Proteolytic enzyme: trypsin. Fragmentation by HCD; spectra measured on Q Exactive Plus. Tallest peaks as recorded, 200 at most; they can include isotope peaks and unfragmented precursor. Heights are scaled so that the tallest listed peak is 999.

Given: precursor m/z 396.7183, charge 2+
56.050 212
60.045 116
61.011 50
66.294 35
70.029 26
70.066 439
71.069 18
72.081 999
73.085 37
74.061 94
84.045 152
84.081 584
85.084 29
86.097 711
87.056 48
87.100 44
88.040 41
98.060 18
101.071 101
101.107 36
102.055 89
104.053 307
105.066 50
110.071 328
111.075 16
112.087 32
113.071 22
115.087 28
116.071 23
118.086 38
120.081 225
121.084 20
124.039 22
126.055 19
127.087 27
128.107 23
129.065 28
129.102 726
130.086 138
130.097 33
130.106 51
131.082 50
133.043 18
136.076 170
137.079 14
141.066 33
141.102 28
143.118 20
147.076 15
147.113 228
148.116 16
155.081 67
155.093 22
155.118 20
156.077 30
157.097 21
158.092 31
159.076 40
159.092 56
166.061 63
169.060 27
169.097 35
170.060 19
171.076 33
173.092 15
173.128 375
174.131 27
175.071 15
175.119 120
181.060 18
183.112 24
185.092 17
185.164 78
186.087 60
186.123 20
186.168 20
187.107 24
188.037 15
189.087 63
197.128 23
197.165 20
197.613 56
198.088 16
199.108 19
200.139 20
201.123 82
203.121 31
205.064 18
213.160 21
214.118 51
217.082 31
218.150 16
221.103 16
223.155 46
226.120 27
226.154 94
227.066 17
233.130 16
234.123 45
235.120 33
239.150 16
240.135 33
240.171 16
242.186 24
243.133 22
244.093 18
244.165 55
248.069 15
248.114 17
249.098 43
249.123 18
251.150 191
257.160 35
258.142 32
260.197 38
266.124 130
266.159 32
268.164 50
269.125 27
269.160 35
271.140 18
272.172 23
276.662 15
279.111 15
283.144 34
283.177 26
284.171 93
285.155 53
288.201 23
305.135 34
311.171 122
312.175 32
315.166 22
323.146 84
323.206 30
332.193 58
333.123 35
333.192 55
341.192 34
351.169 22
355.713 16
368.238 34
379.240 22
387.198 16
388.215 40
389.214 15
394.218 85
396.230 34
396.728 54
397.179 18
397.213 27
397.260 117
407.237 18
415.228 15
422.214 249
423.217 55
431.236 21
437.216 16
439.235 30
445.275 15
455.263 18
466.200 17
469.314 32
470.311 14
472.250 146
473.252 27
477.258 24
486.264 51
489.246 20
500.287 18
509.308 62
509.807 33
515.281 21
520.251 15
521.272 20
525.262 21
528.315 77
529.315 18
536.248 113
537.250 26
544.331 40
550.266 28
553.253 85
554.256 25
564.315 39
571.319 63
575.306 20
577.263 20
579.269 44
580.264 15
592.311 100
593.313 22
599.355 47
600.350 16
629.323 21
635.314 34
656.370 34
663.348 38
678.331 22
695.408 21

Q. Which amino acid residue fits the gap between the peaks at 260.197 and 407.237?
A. Gap of 147.040 observed, consistent with residue mass 147.035 for methionine (M) with oxidation.

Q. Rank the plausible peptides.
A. TVANM(+15.99)IK
Conf.: fairly confident, 90%

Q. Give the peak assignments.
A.
72.081 → imm(V)
73.085 → imm(V) M+1
74.061 → a1
84.081 → imm(K-NH3)
85.084 → imm(K-NH3) M+1
86.097 → imm(L/I)
87.056 → imm(N)
87.100 → imm(L/I) M+1
101.107 → imm(K)
104.053 → imm(M)
129.102 → y1-H2O
130.086 → y1-NH3
130.106 → y1-H2O M+1
147.113 → y1
148.116 → y1 M+1
173.128 → a2
174.131 → a2 M+1
183.112 → b2-H2O
201.123 → b2
242.186 → y2-H2O
244.165 → a3
260.197 → y2
285.155 → int VAN
333.123 → int ANM(+15.99)
407.237 → y3
521.272 → y4
528.315 → y5-CH4SO
529.315 → y5-CH4SO M+1
592.311 → y5
593.313 → y5 M+1

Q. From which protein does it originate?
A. S-phase kinase-associated protein 1 (Skp1, Q9WTX5), residues 122 to 128.

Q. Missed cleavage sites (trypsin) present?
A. It has none.

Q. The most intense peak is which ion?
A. That peak, m/z 72.081, is imm(V): the immonium ion of valine.

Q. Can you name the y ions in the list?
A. y1, y2, y3, y4 and y5.